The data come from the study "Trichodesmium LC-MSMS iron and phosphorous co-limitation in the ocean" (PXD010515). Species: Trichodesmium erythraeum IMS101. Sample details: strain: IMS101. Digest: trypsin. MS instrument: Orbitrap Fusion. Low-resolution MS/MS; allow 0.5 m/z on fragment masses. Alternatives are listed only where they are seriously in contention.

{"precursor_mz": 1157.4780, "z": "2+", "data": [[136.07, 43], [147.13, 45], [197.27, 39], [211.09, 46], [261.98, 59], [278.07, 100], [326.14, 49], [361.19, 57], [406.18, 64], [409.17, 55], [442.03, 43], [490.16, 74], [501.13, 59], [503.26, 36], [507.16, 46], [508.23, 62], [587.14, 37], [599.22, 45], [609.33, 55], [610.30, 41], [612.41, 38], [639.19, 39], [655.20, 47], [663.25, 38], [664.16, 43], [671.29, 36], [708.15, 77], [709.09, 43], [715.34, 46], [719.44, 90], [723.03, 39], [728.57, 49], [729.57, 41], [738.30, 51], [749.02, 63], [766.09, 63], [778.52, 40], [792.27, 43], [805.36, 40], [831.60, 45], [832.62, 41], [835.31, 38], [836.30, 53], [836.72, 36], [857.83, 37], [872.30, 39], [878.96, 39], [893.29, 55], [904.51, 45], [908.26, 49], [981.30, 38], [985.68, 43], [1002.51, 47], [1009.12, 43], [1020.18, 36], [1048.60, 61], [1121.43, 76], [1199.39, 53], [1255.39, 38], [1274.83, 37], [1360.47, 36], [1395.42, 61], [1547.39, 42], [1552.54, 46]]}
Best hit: YNQTSSQNEDM(ox)DFETFVDK
Probability correct: 0.99
Mods: oxidation on M11; Chemical formula: C97H140N24O40S; Calculated monoisotopic mass: 2312.9379 Da; Precursor error: +1.5 ppm; Explained intensity: 24%; Bond coverage: 9 of 18; From protein: Uncharacterized protein (Tery_3159, Q10ZN7); Protein positions: 105-123; Organism: Trichodesmium erythraeum; Precursor neutral mass: 2312.941 Da
Explained peaks: 278.07: b2, 490.16: b4-NH3, 406.18: b3, 508.23: y4, 261.98: y2, 361.19: y3, 609.33: y5, 738.30: y6, 507.16: b4, 147.13: y1, 904.51: y15++, 792.27: b7-NH3, 663.25: b6-H2O